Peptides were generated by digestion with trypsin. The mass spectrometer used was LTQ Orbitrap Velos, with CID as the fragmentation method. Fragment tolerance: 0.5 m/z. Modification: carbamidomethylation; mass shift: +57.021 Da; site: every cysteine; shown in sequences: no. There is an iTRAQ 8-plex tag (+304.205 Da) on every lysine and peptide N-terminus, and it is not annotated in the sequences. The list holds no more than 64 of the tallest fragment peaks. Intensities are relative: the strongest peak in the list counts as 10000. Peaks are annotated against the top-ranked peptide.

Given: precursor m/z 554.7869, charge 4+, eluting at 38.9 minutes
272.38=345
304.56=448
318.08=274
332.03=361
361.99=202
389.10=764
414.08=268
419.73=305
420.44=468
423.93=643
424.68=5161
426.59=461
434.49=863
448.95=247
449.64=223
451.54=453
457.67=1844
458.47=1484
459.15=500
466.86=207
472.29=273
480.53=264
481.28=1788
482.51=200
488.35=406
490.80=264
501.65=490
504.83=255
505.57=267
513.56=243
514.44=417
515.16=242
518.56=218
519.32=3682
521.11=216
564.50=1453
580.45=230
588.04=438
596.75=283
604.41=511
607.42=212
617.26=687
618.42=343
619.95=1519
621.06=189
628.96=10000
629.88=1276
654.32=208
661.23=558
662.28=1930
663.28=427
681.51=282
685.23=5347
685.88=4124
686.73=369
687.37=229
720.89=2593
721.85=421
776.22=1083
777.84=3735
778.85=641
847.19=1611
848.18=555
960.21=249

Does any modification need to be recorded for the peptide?
Yes, modified as follows: oxidation on M8.

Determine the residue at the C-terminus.
R = arginine.

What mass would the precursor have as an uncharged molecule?
A neutral mass of 2215.118 Da follows from (m/z − 1.00728) × 4.

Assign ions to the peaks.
{"y_2 +KR": 607.42, "y_6++": 564.50, "y_7++ +E": 628.96, "y_8++ +I": 685.23, "y_9++ +A": 720.89, "y_10++ +N": 777.84, "y_10+++": 519.32, "b_3 +EDI": 662.28, "b_4 +N": 776.22, "b_5 +A": 847.19, "y_7-H2O++": 619.95, "b_3 13C": 663.28, "b_5 13C": 848.18}

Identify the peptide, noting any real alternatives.
EDINAIEM(ox)EEDKR - 0.99

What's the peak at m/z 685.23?
The m/z 685.23 peak is y_8++, meaning the last 8 residues (IEMEEDKR), charge 2+.